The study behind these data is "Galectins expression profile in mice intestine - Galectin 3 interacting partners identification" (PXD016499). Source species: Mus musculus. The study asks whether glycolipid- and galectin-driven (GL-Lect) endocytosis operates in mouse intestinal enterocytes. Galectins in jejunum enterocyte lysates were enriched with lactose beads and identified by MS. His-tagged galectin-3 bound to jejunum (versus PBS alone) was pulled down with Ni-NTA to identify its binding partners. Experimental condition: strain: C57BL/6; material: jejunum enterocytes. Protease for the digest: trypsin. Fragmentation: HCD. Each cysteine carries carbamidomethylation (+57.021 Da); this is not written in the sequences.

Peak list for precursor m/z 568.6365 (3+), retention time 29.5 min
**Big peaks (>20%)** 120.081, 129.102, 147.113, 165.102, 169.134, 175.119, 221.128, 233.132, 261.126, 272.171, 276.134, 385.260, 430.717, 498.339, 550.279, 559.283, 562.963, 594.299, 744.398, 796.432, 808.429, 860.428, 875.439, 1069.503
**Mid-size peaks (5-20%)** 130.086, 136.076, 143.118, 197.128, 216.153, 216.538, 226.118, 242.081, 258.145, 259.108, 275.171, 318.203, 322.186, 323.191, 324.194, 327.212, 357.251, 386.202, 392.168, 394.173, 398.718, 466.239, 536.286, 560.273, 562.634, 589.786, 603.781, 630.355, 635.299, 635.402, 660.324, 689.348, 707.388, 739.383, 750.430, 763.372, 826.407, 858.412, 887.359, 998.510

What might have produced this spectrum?
GIRPGNSGSQDHILPR [0.99]

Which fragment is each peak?
y1 175.119
y2 272.171
y3 385.260
y4 498.339
y5 635.402
y5++ 318.203
y6 750.430
y13++ 689.348
b3 327.212
b8 739.383
b9 826.407
b11 1069.503
b12++ 603.781
b13++ 660.324
a2 143.118
prec-H2O+++ 562.634
prec-NH3+++ 562.963
Further peaks fit a co-eluting peptide: M[Oxidation]IMNNIQQK (2+, m/z 568.28): y1 147.113, b2 261.126, y2 275.171, b3 392.168, y5 630.355, y6 744.398, y7 875.439